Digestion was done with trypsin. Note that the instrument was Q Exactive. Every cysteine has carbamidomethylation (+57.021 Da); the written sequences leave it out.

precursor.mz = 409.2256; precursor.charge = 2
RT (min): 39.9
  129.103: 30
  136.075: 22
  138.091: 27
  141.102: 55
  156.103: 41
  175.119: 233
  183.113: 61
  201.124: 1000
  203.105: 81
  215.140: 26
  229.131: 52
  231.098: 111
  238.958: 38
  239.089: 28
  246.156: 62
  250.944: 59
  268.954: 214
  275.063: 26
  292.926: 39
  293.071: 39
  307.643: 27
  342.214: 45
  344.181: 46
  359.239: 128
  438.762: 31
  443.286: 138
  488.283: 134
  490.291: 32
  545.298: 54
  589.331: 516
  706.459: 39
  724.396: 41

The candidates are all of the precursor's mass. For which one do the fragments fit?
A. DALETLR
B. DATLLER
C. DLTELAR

Best fit: C
b and y ions with a match: 1 for A, 1 for B and 5 for C.

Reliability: fairly high, 85%
Runners-up: DLTEIAR (very low, 10%)
Ions assigned for the first candidate:
201.124,a2
589.331,y5
175.119,y1
488.283,y4
359.239,y3
231.098,int. TE
203.105,int. TE-CO
246.156,y2
229.131,y2-NH3
344.181,int. LTE
342.214,y3-NH3
215.140,int. LT